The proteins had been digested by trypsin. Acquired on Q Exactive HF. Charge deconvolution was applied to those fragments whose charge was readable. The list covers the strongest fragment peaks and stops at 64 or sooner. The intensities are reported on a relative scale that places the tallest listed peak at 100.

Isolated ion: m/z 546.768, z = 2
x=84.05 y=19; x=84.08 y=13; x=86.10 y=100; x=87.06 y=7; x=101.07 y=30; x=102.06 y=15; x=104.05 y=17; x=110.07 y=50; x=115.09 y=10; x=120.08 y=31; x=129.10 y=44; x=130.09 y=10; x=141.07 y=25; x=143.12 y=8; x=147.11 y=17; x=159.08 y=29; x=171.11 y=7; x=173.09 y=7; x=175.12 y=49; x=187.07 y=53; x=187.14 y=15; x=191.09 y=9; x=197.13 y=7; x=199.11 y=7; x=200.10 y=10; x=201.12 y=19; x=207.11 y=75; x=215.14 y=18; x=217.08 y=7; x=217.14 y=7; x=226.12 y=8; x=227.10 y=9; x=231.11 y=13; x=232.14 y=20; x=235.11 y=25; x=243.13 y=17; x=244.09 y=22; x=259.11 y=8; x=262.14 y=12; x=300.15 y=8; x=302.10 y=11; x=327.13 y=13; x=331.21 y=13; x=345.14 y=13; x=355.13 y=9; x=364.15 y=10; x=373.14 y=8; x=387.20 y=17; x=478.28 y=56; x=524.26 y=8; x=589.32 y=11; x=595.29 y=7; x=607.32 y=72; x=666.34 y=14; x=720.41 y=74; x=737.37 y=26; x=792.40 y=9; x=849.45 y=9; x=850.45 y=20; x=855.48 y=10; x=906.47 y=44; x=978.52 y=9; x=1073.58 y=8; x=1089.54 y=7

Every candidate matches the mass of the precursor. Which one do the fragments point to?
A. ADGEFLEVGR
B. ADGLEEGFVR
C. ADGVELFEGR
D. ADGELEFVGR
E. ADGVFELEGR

ADGELEFVGR, option D. Matching b and y ions: 9 for A, 7 for B, 6 for C, 11 for D and 6 for E.

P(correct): 99%
Peak assignments: 84.05: immonium E-H2O | 86.10: immonium L/I | 102.06: immonium E | 120.08: immonium F | 159.08: a2 | 175.12: y1 | 187.07: b2 | 215.14: int EL-CO | 232.14: y2 | 243.13: int EL | 244.09: b3 | 300.15: int GEL | 302.10: int DGE | 331.21: y3 | 345.14: a4 | 355.13: b4-H2O | 373.14: b4 | 478.28: y4 | 607.32: y5 | 720.41: y6 | 849.45: y7 | 906.47: y8